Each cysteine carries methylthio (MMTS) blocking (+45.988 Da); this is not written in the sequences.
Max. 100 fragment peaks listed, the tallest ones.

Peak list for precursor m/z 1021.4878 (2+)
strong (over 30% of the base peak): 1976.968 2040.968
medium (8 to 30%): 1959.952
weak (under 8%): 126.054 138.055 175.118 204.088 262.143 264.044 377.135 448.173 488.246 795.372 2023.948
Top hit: CNLAQVPAHAVM[Oxidation]TRPESR, probability 90%
Chemical formula: C83H140N28O26S3 | Theoretical neutral mass: 2040.9656 Da | Precursor mass error: -2.2 ppm | Bonds covered: 5 of 17 | Neutral mass: 2040.961 Da | Residues the ladder does not order: C1-N2, Q5-R14, P15-S17
Ion assignments:
m/z 377.14: b3+
m/z 448.17: b4+
m/z 488.25: y4+
m/z 175.12: y1+
m/z 264.04: b2+

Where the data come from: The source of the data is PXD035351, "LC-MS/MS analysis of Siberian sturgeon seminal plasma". Taxonomy: Acipenser baerii. Recorded for this sample: material: seminal plasma; treatment: LH-RH injection. The proteins were cleaved with trypsin. Acquired on Orbitrap Exploris 480.